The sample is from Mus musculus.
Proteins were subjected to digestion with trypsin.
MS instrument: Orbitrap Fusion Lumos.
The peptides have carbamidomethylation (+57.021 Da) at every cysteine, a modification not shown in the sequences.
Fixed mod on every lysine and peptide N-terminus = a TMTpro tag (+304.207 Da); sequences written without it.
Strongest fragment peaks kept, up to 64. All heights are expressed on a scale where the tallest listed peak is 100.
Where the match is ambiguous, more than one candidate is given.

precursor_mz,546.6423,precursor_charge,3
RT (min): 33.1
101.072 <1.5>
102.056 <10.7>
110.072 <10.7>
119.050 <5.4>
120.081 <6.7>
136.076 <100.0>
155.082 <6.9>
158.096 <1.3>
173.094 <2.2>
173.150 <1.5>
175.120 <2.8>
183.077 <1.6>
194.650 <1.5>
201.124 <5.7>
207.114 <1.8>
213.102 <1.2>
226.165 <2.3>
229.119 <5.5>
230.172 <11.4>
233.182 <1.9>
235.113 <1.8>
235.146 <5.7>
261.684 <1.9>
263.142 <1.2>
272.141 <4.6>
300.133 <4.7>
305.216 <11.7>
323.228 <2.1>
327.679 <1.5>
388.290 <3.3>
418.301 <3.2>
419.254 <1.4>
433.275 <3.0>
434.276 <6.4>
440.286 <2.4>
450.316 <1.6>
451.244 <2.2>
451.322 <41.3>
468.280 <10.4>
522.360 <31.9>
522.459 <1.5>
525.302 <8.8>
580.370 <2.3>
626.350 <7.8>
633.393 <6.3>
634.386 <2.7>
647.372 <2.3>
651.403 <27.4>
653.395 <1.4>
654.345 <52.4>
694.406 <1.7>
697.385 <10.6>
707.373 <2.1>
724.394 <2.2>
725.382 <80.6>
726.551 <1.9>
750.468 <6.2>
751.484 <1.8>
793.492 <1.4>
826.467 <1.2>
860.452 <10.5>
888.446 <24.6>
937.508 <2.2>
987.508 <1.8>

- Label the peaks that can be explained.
  102.056 is immonium E, 136.076 is immonium Y, 201.124 is internal VE-CO, 226.165 is y1++, 229.119 is internal VE, 235.146 is internal YV-CO, 261.684 is y2++, 263.142 is internal YV, 305.216 is cleaved tag, 440.286 is a1, 451.322 is y1, 468.280 is b1, 522.360 is y2, 525.302 is b2, 626.350 is a3, 633.393 is y3-H2O, 651.403 is y3, 654.345 is b3, 697.385 is a4, 707.373 is b4-H2O, 725.382 is b4, 750.468 is y4, 860.452 is a5, 888.446 is b5, 987.508 is b6

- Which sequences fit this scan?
  YGEAYVEAK 99%

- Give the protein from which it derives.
  Synaptotagmin-12 (Syt12, Q920N7), residues 66 to 74.

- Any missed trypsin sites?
  No.

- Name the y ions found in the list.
  y1, y2, y3 and y4.